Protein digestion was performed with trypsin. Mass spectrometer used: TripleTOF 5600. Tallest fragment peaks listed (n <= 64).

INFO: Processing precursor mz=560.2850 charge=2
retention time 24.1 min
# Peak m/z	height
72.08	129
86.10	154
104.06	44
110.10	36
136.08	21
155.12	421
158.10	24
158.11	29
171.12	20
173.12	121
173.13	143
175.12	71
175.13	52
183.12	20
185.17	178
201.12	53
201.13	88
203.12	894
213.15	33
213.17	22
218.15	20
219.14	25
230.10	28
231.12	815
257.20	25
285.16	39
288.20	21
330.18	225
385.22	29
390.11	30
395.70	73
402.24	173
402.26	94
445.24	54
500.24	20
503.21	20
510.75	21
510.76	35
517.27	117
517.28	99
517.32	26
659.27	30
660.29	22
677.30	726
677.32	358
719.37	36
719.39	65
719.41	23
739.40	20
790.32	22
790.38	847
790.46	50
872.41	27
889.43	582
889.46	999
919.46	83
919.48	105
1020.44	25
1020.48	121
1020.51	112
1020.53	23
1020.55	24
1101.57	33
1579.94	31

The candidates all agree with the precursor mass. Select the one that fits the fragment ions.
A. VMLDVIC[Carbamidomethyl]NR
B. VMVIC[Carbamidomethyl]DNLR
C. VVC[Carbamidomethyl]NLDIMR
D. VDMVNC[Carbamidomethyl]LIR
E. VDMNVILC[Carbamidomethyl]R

Select B (VMVIC[Carbamidomethyl]DNLR).

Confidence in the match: near certain, 99%
Fragment matches:
175.12,y1+
288.20,y2+
402.24,y3+
517.27,y4+
677.30,y5+
790.38,y6+
395.70,y6++
889.46,y7+
445.24,y7++
1020.51,y8+
510.75,y8++
231.12,b2+
330.18,b3+
385.22,y3-NH3+
500.24,y4-NH3+
660.29,y5-NH3+
872.41,y7-NH3+
203.12,a2+
390.11,int C[Carbamidomethyl]DN
72.08,imm V
86.10,imm L/I
104.06,imm M